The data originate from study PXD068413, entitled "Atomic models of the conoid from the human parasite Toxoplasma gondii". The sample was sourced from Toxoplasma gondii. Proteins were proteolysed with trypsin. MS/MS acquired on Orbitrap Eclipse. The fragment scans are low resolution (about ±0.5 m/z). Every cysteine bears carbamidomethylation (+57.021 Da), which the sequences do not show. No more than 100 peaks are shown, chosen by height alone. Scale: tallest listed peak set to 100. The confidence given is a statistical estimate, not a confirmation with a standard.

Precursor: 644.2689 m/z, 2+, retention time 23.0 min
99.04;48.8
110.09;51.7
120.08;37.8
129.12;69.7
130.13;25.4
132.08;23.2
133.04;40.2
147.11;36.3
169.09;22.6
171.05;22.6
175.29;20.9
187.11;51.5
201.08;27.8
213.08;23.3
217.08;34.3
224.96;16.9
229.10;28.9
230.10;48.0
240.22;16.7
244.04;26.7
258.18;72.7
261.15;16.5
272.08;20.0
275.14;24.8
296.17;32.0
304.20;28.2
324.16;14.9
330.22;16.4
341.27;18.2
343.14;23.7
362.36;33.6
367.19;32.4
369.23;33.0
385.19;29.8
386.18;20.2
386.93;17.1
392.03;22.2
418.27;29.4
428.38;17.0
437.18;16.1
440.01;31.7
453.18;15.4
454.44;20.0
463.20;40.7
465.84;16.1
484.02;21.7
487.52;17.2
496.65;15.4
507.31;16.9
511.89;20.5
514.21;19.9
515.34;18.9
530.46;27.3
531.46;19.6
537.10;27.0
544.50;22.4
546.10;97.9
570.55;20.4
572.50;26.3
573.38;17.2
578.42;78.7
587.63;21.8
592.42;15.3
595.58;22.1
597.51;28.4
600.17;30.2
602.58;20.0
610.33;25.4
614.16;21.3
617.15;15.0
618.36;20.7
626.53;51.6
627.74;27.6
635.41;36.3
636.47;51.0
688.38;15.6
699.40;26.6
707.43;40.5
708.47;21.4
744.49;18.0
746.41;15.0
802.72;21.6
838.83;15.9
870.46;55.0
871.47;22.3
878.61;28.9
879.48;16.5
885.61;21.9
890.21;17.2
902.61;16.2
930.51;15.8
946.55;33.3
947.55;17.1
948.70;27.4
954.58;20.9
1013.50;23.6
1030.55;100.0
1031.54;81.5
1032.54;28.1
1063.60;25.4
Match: AWCYESESQK (confidence 99%)
Molecular formula: C55H78N14O20S
Mass error: -0.4 ppm
Intensity explained: 27%
Bonds covered: 7 of 9
Species: Toxoplasma gondii
Observed mass: 1286.523 Da
Ion assignments: 147.11: y1; 275.14: y2; 362.36: y3; 578.42: y5; 707.43: y6; 870.46: y7; 1030.55: y8; 258.18: b2; 418.27: b3; 1013.50: b8; 129.12: y1-18; 240.22: b2-18; 230.10: a2; 635.41: p-18^2; 708.47: y6 13C; 871.47: y7 13C; 1031.54: y8 13C